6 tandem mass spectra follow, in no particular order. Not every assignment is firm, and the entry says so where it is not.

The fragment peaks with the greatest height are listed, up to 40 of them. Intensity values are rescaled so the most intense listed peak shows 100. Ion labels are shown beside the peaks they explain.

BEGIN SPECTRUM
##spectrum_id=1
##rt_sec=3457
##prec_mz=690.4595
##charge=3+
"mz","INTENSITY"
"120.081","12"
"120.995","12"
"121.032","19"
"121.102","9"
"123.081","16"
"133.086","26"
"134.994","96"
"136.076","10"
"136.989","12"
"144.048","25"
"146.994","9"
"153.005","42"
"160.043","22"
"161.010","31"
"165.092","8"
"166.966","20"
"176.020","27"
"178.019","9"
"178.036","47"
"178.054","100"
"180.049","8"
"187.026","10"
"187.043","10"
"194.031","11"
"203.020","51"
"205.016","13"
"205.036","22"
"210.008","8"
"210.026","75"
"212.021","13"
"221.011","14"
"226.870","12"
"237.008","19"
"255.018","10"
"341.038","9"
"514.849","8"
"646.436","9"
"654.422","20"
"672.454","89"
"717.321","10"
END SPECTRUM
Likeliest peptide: none found
Precursor neutral mass: 2068.357 Da

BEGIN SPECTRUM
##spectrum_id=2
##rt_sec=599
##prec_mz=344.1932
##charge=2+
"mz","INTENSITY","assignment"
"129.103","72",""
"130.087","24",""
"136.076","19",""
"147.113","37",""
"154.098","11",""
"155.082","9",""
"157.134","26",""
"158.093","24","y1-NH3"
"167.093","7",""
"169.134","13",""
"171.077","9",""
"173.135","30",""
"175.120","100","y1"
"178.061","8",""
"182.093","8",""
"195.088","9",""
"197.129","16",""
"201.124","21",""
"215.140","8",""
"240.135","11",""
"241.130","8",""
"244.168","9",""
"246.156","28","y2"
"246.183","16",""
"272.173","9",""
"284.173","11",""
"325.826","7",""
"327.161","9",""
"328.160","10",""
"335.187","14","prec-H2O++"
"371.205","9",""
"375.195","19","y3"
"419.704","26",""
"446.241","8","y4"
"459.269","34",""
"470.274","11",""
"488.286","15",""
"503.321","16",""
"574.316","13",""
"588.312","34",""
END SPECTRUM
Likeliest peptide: GALAEAR [30%]; else IAGSSPR [20%]; else LAGSSPR [20%]; else none of these [30%]
Precursor neutral mass: 686.372 Da

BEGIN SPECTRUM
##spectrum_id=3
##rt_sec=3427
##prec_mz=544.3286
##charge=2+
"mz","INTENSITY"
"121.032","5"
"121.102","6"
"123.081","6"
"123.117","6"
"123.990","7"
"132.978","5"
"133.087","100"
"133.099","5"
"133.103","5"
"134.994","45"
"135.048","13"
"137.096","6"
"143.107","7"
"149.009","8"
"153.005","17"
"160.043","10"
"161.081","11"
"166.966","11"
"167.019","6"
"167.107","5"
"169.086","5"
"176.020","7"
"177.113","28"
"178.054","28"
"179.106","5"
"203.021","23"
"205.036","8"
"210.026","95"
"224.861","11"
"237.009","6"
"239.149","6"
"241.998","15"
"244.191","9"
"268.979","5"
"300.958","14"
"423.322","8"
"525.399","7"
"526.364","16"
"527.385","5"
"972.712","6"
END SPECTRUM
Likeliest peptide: no reliable match
Precursor neutral mass: 1086.643 Da

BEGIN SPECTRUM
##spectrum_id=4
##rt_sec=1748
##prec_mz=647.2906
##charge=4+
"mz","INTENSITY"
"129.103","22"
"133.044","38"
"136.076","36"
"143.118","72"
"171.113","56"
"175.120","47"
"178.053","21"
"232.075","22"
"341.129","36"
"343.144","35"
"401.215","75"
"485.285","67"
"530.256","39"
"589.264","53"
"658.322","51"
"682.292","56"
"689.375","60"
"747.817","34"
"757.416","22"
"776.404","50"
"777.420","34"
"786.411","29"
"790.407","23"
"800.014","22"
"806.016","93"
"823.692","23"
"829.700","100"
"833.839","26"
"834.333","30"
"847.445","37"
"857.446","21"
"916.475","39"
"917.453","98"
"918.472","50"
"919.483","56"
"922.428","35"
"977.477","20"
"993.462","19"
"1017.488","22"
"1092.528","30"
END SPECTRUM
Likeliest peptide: no reliable match
Precursor neutral mass: 2585.133 Da

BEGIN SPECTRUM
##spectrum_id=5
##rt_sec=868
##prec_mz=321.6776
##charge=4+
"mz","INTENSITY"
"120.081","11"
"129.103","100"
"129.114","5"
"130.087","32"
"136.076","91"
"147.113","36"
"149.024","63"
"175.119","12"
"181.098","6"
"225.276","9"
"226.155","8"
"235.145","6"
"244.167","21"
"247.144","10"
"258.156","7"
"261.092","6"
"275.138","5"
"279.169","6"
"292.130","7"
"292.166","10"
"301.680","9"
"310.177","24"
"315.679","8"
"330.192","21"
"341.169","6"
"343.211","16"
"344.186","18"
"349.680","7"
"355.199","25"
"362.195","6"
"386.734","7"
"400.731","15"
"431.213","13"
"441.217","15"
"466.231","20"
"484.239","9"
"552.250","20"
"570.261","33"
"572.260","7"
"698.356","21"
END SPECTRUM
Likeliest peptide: no reliable match
Precursor neutral mass: 1282.681 Da

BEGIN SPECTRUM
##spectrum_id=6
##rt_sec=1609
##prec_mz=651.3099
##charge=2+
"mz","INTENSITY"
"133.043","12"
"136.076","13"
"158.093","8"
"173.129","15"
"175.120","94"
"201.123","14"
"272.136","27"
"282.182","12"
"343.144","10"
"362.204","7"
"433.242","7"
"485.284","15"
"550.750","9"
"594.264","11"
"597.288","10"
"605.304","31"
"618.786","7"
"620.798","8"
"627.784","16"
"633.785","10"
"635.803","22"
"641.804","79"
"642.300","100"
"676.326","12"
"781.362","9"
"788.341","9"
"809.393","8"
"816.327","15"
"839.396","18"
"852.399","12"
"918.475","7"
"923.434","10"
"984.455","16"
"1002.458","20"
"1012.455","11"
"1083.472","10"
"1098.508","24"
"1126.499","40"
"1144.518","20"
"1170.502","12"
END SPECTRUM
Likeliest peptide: unassigned
Precursor neutral mass: 1300.605 Da

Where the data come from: Source species: Homo sapiens. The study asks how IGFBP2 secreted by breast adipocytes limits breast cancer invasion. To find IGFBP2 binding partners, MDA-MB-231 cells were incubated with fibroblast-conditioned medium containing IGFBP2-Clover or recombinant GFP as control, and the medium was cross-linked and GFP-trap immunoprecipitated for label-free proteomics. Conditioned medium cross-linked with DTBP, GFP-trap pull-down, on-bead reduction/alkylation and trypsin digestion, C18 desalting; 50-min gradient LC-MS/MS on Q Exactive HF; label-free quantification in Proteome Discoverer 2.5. Conditions of this sample: material: conditioned medium; extract: GFP-trap immunoprecipitation after DTBP cross-linking. Digestion of the proteins employed trypsin. Acquired on Q Exactive HF with HCD.